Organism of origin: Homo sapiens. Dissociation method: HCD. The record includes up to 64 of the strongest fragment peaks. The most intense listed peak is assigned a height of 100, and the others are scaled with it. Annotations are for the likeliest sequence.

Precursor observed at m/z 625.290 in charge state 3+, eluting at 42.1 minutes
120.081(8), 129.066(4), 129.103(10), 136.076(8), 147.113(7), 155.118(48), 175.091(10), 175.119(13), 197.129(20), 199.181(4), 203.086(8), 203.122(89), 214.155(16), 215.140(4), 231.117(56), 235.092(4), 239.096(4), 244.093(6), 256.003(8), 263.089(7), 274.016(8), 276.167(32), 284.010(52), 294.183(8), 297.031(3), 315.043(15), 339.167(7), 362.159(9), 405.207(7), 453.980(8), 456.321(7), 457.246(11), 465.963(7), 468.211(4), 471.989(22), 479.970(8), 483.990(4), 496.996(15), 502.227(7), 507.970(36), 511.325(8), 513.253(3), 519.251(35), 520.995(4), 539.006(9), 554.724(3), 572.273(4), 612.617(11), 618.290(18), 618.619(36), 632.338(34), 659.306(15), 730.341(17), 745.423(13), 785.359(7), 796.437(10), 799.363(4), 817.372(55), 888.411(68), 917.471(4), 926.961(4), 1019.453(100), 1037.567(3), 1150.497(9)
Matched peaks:
  120.081 imm(F)
  129.103 y1-H2O
  136.076 imm(Y)
  147.113 y1
  294.183 y2
  457.246 y3
  572.273 y4
  659.306 y5
  730.341 y6
  799.363 y7-H2O
  817.372 y7
  888.411 y8
  1019.453 y9
Proposed peptide: FPVHRAM(ox)MASASDYFK
How sure: fairly confident, 85%
Intensity explained: 29% | Backbone bonds with an ion: 9 of 15